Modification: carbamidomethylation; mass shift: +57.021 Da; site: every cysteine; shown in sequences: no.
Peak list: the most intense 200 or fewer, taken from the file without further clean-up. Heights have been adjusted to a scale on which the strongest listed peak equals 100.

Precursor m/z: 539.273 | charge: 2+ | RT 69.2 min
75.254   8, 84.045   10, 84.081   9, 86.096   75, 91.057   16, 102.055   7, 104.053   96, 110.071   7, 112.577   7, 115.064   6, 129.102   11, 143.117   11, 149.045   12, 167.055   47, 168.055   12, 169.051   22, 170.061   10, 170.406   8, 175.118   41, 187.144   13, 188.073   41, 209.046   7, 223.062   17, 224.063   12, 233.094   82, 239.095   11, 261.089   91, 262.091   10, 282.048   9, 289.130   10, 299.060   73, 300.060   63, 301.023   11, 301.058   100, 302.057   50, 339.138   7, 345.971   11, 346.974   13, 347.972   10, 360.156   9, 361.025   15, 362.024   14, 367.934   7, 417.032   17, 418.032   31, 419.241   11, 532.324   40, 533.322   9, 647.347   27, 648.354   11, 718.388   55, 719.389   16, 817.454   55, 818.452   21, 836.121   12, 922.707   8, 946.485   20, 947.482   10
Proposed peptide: MEVADILMR
Reliability: confident, 99%
Lower-ranked matches: none found
Modifications: none
Theoretical neutral mass: 1076.5358 Da
Intensity explained: 46%
Backbone bonds with an ion: 6 of 8
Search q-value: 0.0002
Organism: Nitrospira moscoviensis
Peak labels: y1 at 175.118 | y3 at 419.241 | y4 at 532.324 | y5 at 647.347 | y6 at 718.388 | y7 at 817.454 | b2 at 261.089 | b3 at 360.156 | y2-NH3 at 289.130 | a2 at 233.094 | Imm-E-H2O at 84.045 | Imm-L/I at 86.096 | Imm-E at 102.055 | Imm-M at 104.053 | b2+i at 262.091 | y5+i at 648.354 | y6+i at 719.389 | y7+i at 818.452

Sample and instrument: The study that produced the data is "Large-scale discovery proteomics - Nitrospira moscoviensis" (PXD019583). The sample was sourced from Nitrospira moscoviensis. Sample details: run type: fraction series; strain: M-1; genome: NZ_CP011801.1; material: cells; medium: NOB mineral salts medium with nitrite; setting: membrane bioreactor, steady state; extract: soluble protein fraction, high pH reversed-phase fractionated; fraction: high pH fraction 5. Digested with trypsin. Mass spectrometer used: Q Exactive.